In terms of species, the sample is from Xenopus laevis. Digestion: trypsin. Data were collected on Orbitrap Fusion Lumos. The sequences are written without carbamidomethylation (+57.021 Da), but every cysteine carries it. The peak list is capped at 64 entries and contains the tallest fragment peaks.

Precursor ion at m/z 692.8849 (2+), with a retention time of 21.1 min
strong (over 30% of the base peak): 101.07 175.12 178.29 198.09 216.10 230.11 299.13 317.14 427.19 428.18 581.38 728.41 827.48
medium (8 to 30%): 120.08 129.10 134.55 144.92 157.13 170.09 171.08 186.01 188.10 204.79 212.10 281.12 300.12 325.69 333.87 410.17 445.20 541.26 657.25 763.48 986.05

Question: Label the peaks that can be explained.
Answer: 101.07: a1 | 175.12: y1 | 188.10: a2 | 198.09: b2-H2O | 212.10: int TQ-H2O | 216.10: b2 | 230.11: int TQ | 299.13: b3-H2O | 300.12: b3-NH3 | 317.14: b3 | 427.19: b4-H2O | 428.18: b4-NH3 | 445.20: b4 | 541.26: b5-NH3 | 581.38: y5 | 728.41: y6 | 763.48: y7-CH4SO | 827.48: y7

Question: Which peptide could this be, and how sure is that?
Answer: QSTQIVM[+15.9949]PPLVR (0.99)

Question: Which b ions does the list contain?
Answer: b2, b3 and b4.

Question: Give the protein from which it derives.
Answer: Uncharacterized protein LOC100158394 isoform X1 (gatad2a.S, A0A8J0U284), residues 243 to 254.

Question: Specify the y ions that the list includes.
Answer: y1, y5, y6 and y7.

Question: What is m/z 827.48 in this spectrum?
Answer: At m/z 827.48: y7, corresponding to the last 7 residues (VMPPLVR), charge 1+.